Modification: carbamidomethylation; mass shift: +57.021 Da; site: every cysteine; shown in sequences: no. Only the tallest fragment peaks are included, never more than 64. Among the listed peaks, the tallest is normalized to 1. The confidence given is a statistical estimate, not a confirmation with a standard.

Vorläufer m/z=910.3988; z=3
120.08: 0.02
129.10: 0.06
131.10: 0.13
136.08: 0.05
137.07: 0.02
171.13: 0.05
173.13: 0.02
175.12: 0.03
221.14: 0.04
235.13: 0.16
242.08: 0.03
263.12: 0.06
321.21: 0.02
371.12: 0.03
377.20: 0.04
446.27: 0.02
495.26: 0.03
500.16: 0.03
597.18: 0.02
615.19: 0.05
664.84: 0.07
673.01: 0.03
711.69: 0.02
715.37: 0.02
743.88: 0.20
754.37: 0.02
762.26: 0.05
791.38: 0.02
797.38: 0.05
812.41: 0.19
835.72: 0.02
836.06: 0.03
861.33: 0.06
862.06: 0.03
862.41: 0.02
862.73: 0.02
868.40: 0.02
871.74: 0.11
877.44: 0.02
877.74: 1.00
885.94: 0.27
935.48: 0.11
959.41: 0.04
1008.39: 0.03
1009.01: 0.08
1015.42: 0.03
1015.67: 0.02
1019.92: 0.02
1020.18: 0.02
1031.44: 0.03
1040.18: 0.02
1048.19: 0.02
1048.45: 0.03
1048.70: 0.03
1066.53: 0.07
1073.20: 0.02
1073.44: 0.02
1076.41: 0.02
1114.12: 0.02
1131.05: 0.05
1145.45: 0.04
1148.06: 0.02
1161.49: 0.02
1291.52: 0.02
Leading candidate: GS[Phospho]DEEDFVFHGTPIEREEEIASR
Confidence in the match: 0.99
Modified residues: phosphorylation on S2; Elemental formula: C113H170N31O46P; Share of listed intensity explained: 66%; Bond coverage: 14 of 22; Source protein: G patch domain-containing protein TGH (TGH, Q8GXN9); Location: 2-24; Species: Arabidopsis thaliana
Fragment ions:
y1+ 175.12
y4+ 446.27
y8++ 495.26
y11++ 664.84
y12++ 715.37
y13++ 743.88
y14++ 812.41
y15++ 885.94
y16++ 935.48
y17++ 1009.01
y18++ 1066.53
y19++ 1131.05
y20+++ 797.38
y21+++ 835.72
b3-H3PO4+ 242.08
b4-H3PO4+ 371.12
b5-H3PO4+ 500.16
b6-H3PO4+ 615.19
b7-H3PO4+ 762.26
b8-H3PO4+ 861.33
b9-H3PO4+ 1008.39
b10-H3PO4+ 1145.45
parent-H3PO4+++ 877.74
internal-PIEREE 754.37
imm F 120.08
y21+++ isotope 836.06

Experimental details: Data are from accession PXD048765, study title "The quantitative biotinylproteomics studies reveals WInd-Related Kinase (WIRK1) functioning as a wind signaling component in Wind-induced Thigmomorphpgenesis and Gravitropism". Sample organism: Arabidopsis thaliana. Experimental condition: material: aerial parts; treatment: wind 4 m/s for 5 min; genotype: MKK2-TurboID transgenic. Spectra from Orbitrap Fusion Lumos.